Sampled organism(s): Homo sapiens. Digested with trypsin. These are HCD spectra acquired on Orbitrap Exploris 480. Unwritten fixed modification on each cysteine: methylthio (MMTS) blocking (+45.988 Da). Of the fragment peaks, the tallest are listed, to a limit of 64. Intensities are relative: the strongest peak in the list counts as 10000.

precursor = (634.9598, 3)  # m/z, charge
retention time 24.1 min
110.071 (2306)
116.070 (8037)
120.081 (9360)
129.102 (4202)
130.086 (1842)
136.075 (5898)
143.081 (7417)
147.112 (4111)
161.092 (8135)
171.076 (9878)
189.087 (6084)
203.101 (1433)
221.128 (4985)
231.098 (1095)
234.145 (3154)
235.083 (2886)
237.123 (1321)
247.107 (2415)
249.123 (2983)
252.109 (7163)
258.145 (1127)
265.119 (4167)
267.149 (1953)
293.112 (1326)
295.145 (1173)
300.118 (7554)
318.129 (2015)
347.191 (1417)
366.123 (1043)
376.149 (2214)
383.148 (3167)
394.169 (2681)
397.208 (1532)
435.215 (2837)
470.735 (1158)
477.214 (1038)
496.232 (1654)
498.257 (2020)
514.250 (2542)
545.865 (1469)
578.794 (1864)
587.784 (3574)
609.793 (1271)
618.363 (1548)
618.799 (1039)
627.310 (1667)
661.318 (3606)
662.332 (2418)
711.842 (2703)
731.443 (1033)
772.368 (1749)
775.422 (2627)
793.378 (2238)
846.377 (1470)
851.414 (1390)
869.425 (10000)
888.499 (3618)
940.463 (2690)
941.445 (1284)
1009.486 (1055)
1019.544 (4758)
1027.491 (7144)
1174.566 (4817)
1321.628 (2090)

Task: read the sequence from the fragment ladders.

The precursor m/z of 634.9598 at charge 3+ translates to a neutral mass of 1901.858 Da.

y ladder (C-terminus first), start = water + proton (19.018):
y1 147.112: +128.094 = K
y2 234.145: +87.033 = S
y3 397.208: +163.063 = Y
y4 498.257: +101.049 = T
y6 772.368: +274.111 = a gap consistent with H + H
y7 869.425: +97.057 = P
y8 940.463: +71.038 = A
y9 1027.491: +87.028 = S
y10 1174.566: +147.075 = F
y11 1321.628: +147.062 = F
MH+ minus the last y ion: 581.24 = an unassigned stretch

Start at 1.007 (a proton) and follow the b series from the N-terminus:
b2 189.087: +188.080 = a gap that could be G + M, or S + T
b3 318.129: +129.042 = E

Joining the ladders at b 318.129 and y 1321.628: 264.12 = a gap that could be T + Y

Partial sequence: (188.080 Da)E(264.12 Da)FFSAP(274.111 Da)TYSK.

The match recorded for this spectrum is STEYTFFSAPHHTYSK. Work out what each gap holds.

188.080 = ST (calculated 188.080)
264.12 = YT (calculated 264.111)
274.111 = HH (calculated 274.118)
Peptide mass: 1901.858 Da (calculated).

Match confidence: 0.99
Peak assignments:
  147.11 y_1
  234.15 y_2
  397.21 y_3
  498.26 y_4
  772.37 y_6
  869.43 y_7
  435.22 y_7++
  940.46 y_8
  470.74 y_8++
  1027.49 y_9
  514.25 y_9++
  1174.57 y_10
  587.78 y_10++
  1321.63 y_11
  661.32 y_11++
  711.84 y_12++
  793.38 y_13++
  189.09 b_2
  318.13 b_3
  129.10 y_1-H2O
  130.09 y_1-NH3
  851.41 y_7-H2O
  1009.49 y_9-H2O
  171.08 b_2-H2O
  300.12 b_3-H2O
  161.09 a_2
  203.10 internal TE-CO
  221.13 internal TF-CO
  231.10 internal TE
  237.12 internal YT-CO
  247.11 internal YT-H2O
  249.12 internal TF
  265.12 internal YT
  267.15 internal FF-CO
  293.11 internal EY
  295.15 internal FF
  110.07 imm. H
  120.08 imm. F
  136.08 imm. Y